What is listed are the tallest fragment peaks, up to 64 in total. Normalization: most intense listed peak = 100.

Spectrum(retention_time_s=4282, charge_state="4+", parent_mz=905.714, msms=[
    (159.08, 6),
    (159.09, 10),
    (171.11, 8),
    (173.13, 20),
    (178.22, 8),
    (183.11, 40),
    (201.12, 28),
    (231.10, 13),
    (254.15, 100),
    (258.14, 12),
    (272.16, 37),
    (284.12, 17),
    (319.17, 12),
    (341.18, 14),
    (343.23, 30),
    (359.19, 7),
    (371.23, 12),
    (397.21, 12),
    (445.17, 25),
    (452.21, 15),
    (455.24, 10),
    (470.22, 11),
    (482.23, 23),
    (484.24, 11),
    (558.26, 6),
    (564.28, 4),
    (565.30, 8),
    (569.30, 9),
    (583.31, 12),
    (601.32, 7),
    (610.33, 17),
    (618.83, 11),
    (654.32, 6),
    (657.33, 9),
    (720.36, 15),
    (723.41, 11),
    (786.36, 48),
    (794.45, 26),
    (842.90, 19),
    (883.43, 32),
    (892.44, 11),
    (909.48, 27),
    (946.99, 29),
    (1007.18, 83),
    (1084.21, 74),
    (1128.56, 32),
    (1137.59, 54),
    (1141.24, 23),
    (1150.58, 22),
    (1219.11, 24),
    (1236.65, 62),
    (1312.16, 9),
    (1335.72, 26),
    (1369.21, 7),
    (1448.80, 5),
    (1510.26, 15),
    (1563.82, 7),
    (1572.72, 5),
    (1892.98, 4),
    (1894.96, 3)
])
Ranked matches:
  ISAVTEPGELSVHYPFPTMDLVVLDDALKYGSR [99%]
Matched intensity: 72%
Cleavages seen: 19 of 32
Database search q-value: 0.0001
Source protein: Uncharacterized protein MSMEG_4692/MSMEI_4575 (MSMEG_4692, A0R1B5)
Position in protein: 28-60
Neutral mass: 3618.827 Da
Residues the ladder does not order: I1-S2, T5-E6, P7-L10, S11-V12, Y14-F16, P17-M19, L24-D25, G31-R33
Labelled peaks:
254.15 b3-H2O
1007.18 y27 3+
1236.65 y11
1137.59 y10
183.11 b2-H2O
272.16 b3
343.23 a4
946.99 y17 2+
201.12 b2
909.48 y8
794.45 y7
1335.72 y12
445.17 internal PTMD
1219.11 y21 2+
482.23 y4
1150.58 y20 2+
173.13 a2
610.33 y5
284.12 internal EPG
1510.26 y27 2+
231.10 internal TE
583.31 b6-H2O
258.14 internal SAV
371.23 b4
319.17 y3
397.21 internal PGEL
723.41 y6
618.83 y11 2+
484.24 internal PGELS
455.24 y8 2+
569.30 y10 2+
1312.16 y23 2+
657.33 internal PTMDLV
171.11 internal AV
1563.82 y14
601.32 b6
359.19 internal SAVT
159.08 internal SA
558.26 internal PTMDL
1448.80 y13
1892.98 y17

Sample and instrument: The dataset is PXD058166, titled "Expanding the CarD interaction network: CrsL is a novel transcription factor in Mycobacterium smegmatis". The sample originates from Mycolicibacterium smegmatis. Sample conditions: material: cells; genotype: ApeB-FLAG; treatment: anhydrotetracycline induction; dose: 10 ng/mL anhydrotetracycline; time: stationary phase (24 h); medium: Middlebrook 7H9 with 0.2% glycerol and 0.05% Tween 80; extract: anti-FLAG immunoprecipitation eluate. The proteins had been digested by trypsin. Note that the data were acquired on Orbitrap Fusion Lumos with HCD fragmentation.